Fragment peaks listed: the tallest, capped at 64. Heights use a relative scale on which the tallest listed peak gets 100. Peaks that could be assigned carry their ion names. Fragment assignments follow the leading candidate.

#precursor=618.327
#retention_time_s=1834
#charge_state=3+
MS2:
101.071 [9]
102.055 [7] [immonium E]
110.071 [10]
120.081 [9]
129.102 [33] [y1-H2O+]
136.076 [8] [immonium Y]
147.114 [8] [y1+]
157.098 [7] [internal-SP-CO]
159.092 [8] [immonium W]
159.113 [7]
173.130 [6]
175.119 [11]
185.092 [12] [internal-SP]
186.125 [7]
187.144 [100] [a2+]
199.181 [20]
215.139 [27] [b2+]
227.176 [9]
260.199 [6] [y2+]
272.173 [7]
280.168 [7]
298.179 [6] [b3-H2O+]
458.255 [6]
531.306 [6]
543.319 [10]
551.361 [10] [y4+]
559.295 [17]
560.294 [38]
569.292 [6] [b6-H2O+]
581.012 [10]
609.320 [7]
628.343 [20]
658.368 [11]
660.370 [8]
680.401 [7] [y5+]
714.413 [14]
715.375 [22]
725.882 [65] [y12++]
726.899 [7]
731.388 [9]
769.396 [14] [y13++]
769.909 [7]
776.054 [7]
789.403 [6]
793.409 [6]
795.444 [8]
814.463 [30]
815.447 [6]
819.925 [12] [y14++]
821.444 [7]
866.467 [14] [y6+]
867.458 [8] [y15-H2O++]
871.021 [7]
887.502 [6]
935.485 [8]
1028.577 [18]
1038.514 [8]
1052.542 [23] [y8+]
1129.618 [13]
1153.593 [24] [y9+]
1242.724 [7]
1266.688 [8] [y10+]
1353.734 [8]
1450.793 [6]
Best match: TLTSPSLTGEWEYKLK [0.99]
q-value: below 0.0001
Organism: Akkermansia muciniphila
Precursor neutral mass: 1851.959 Da
Stretches of unproven order: T1-L2, P5-S6, G9-E10, Y13-K14

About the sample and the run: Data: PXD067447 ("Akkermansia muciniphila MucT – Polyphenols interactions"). The sample was prepared from Akkermansia muciniphila ATCC BAA-835. Experimental condition: strain: MucT (ATCC BAA-835); material: cells; medium: basal medium; treatment: vehicle control; time: 12 h. The proteins underwent trypsin digestion. Spectra were recorded on Orbitrap Exploris 480 using HCD fragmentation.